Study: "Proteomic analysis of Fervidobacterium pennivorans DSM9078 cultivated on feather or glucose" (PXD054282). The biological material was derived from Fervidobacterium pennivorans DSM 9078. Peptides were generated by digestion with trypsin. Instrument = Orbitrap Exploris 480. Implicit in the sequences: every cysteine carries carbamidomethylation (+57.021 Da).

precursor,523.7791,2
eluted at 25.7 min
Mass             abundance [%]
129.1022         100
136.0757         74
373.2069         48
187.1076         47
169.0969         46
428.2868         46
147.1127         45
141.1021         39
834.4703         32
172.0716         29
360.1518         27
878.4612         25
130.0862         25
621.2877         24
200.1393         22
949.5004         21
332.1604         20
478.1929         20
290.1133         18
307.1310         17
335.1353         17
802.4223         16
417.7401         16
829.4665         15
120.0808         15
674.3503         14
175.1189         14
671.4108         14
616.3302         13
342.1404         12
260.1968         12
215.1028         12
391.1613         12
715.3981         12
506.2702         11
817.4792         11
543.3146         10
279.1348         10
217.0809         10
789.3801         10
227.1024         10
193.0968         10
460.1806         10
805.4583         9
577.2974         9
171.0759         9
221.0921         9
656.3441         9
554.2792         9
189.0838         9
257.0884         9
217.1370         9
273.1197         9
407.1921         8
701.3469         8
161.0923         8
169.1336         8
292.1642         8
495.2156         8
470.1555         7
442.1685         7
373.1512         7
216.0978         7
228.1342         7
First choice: PAYVKDPEK (confident)
Formula: C48H75N11O15
Theoretical neutral mass: 1045.5444 Da
Share of listed intensity explained: 42%
Cleavages seen: 6 of 8
Neutral mass: 1045.544 Da
Peptide ends: one end was not made by the enzyme
Order not fixed by the main ion series: K5-D6, P7-E8
Annotation: y1-18 at 129.1022, y1-17 at 130.0862, imm. Y at 136.0757, a2 at 141.1021, y1 at 147.1127, b2 at 169.0969, b3 at 332.1604, y3 at 373.2069, y5 at 616.3302, b6-18 at 656.3441, b6 at 674.3503, y6 at 715.3981, y7 at 878.4612, y8 at 949.5004